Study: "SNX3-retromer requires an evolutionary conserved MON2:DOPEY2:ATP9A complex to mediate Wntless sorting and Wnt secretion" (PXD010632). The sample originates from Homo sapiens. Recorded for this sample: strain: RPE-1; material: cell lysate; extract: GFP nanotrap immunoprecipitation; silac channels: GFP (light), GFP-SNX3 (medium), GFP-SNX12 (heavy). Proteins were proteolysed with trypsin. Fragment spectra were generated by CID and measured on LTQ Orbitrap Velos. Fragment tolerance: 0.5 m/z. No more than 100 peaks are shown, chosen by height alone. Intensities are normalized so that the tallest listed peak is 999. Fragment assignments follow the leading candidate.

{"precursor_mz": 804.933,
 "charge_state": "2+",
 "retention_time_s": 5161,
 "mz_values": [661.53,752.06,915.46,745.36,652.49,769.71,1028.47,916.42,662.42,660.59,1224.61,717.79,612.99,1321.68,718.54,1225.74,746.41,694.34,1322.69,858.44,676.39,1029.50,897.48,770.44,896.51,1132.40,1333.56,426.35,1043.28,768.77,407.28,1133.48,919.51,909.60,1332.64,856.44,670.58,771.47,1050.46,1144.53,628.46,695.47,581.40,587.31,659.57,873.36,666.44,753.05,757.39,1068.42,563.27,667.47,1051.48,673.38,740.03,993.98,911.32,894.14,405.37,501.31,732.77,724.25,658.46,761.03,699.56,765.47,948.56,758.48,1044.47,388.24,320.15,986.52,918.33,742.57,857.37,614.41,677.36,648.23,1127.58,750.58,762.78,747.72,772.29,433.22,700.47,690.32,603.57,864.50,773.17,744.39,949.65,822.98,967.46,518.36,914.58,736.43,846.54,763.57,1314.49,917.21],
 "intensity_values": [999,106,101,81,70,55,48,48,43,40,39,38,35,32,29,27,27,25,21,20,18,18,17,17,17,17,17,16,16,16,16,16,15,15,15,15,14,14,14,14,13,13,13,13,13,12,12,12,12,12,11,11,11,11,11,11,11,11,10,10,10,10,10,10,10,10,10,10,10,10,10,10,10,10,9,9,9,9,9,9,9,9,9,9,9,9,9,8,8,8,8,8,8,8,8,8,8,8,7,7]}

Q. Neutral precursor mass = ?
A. 1607.851 Da, i.e. (m/z − 1.00728) × 2.

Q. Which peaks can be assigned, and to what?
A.
* 612.99 = y12++
* 652.49 = y13-H2O++
* 661.53 = y13++
* 694.34 = b7
* 695.47 = b7 isotope
* 717.79 = y14++
* 915.46 = y9
* 916.42 = y9 isotope
* 1028.47 = y10
* 1029.50 = y10 isotope
* 1224.61 = y12
* 1225.74 = y12 isotope
* 1321.68 = y13
* 1322.69 = y13 isotope

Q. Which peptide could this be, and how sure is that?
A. SSLPPVLGTESDATVK[Label:13C(6)15N(2)]
Match probability: 0.99

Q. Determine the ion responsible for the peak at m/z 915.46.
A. The signal at m/z 915.46 is annotated y9: the last 9 residues (GTESDATVK), charge 1+.